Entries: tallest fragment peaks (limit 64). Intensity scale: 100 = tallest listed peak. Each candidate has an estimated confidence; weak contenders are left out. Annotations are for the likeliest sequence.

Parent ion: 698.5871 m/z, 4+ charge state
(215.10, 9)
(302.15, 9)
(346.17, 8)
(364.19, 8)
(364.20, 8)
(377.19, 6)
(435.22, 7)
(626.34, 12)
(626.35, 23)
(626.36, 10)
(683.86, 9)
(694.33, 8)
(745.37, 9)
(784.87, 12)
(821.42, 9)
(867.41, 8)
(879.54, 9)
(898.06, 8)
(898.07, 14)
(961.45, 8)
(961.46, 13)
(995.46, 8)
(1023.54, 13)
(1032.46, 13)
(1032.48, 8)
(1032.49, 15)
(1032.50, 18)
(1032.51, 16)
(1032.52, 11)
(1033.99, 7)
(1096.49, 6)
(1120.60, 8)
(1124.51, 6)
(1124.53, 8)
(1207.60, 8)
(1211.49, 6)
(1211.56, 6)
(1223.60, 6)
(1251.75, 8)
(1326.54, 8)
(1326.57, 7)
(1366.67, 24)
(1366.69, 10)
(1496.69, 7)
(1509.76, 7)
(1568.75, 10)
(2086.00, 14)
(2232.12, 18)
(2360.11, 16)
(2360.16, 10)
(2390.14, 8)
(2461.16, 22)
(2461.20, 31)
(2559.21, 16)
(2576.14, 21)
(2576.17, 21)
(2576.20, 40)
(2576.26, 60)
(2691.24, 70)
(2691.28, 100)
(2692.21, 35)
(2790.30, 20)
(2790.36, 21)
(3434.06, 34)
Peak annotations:
  302.15 y2 +PW
  626.34 y5 +PRA
  1366.69 y12
  683.86 y12++
  1568.75 y14 +SD
  784.87 y14++
  2086.00 y18
  821.42 y21+++ +TQF
  2692.21 y23 +DD
  898.07 y23+++
  215.10 b2 +VD
  961.46 b8
  1223.60 b10 +FD
  1496.69 b13 +SDA
  867.41 y7-NH3
  1120.60 y9-NH3
  1207.60 y10-NH3
  2559.21 y22-H2O
  694.33 p-NH3++++
  377.19 int. TQF
Matches:
#1 VDDTQFVRFDSDAASPREEPRAPW (strong)
Modifications: none | Formula: C122H179N35O41 | Intensity explained: 22% | Organism: Homo sapiens | Precursor neutral mass: 2790.319 Da | Stretches of unproven order: T4-F6, V7-R8, F9-D10, S11-D12, A14-E19, P20-A22, P23-W24

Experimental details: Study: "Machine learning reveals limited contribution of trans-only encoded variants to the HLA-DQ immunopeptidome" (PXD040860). Source organism: Homo sapiens. Sample details: run type: fraction series; strain: IHW09023; material: HLA-homozygous B lymphoblastoid cells; medium: RPMI with 15% fetal bovine serum and sodium pyruvate; extract: HLA-DQ-bound peptides (SPVL3 antibody affinity eluate); fraction: RP-HPLC fraction 22. Digestion protocol: none (no protease). The mass spectrometer was TripleTOF 5600.